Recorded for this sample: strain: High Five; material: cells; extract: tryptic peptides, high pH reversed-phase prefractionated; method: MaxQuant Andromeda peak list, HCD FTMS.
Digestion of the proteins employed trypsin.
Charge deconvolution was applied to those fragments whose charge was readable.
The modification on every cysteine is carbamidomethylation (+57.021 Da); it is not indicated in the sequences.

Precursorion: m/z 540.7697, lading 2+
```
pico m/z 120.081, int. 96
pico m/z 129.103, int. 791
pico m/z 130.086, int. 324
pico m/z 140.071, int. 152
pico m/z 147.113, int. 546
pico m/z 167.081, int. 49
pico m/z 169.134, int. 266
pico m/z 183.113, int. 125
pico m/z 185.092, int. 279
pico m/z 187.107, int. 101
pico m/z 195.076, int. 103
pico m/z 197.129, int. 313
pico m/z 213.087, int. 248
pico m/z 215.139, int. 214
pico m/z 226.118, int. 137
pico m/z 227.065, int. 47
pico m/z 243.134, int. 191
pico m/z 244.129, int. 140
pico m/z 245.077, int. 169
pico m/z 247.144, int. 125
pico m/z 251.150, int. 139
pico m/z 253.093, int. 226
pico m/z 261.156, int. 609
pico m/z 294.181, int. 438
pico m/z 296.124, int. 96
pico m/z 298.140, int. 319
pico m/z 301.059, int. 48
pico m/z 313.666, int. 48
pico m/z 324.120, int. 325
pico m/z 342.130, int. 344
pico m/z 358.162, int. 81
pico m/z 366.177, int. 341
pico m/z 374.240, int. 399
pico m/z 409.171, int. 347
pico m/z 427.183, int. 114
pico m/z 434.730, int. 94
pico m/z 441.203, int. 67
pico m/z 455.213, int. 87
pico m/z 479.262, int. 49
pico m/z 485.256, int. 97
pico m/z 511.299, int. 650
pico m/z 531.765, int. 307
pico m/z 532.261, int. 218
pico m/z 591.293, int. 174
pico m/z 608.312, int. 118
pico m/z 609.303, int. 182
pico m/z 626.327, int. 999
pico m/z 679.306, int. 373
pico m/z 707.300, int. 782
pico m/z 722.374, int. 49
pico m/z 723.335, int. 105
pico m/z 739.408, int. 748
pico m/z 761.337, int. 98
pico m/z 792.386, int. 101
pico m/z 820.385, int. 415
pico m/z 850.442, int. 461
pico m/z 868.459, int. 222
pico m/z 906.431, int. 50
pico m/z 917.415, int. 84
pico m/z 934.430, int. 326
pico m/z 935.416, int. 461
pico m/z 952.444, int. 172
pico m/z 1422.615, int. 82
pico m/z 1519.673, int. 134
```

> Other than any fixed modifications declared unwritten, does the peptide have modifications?
Modified: yes (cyclisation to pyroglutamate on the N-terminus).

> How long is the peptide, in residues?
The peptide is 9 residues long.

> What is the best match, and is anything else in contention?
1. [-17.0265]-QTELDHLNK, 0.99

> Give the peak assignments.
129.103,y1-H2O
130.086,y1-NH3
147.113,y1
185.092,a2
195.076,b2-H2O
213.087,b2
215.139,EL-CO internal
243.134,EL internal
244.129,y2-NH3
251.150,HL internal
253.093,DH internal
261.156,y2
313.666,y5 2+
324.120,b3-H2O
342.130,b3
358.162,ELD internal
366.177,LDH internal
374.240,y3
434.730,y7 2+
455.213,b4
479.262,LDHL internal
485.256,y8 2+
511.299,y4
531.765,precursor-H2O 2+
532.261,precursor-NH3 2+
608.312,y5-H2O
609.303,y5-NH3
626.327,y5
679.306,a6
707.300,b6
739.408,y6
792.386,a7
820.385,b7
850.442,y7-H2O
868.459,y7
906.431,a8
934.430,b8

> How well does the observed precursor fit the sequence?
The error is +0.1 ppm relative to the theoretical m/z of 540.7696.